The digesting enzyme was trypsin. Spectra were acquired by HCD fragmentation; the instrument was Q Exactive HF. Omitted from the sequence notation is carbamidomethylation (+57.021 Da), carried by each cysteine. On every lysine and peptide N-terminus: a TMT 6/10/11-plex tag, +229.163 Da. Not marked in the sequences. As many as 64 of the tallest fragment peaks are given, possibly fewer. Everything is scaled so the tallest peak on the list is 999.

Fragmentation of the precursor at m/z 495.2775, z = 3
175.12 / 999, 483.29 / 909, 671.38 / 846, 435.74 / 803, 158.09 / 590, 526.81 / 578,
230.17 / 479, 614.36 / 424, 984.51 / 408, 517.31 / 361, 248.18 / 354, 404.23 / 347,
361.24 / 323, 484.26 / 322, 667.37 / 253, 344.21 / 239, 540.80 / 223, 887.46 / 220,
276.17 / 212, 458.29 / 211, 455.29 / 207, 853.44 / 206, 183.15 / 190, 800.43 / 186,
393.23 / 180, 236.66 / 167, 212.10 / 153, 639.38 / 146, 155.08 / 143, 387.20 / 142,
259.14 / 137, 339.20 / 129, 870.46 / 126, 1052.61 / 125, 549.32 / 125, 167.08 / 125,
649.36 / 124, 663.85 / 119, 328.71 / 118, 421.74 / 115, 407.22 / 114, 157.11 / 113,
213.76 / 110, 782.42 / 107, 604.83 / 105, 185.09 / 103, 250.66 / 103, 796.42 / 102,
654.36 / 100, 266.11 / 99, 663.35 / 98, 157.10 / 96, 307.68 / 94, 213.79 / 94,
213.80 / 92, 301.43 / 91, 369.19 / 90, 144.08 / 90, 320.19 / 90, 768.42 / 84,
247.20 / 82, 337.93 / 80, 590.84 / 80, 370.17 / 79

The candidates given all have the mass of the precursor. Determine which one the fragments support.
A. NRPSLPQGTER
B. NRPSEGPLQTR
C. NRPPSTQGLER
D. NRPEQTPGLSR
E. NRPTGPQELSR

B - NRPSEGPLQTR. Compare the matched b and y ions: 7 for A, 18 for B, 6 for C, 5 for D and 5 for E.

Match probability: 0.99
Assignments: internal GP 155.08; internal PS-CO 157.10; y1-H2O 157.11; y1-NH3 158.09; internal PS-H2O 167.08; y1 175.12; internal PS 185.09; tag ion 230.17; b2 2+ 250.66; y2-NH3 259.14; y2 276.17; y5 2+ 307.68; internal PLQ 339.20; b1 344.21; y3-NH3 387.20; y3 404.23; b5 2+ 407.22; b6 2+ 435.74; b2-NH3 483.29; b7 2+ 484.26; y4 517.31; b8 2+ 540.80; b9 2+ 604.83; y5 614.36; y6-NH3 654.36; b4-NH3 667.37; y6 671.38; y7-H2O 782.42; b5-NH3 796.42; y7 800.43; b6-NH3 853.44; b6 870.46; y8 887.46; y9 984.51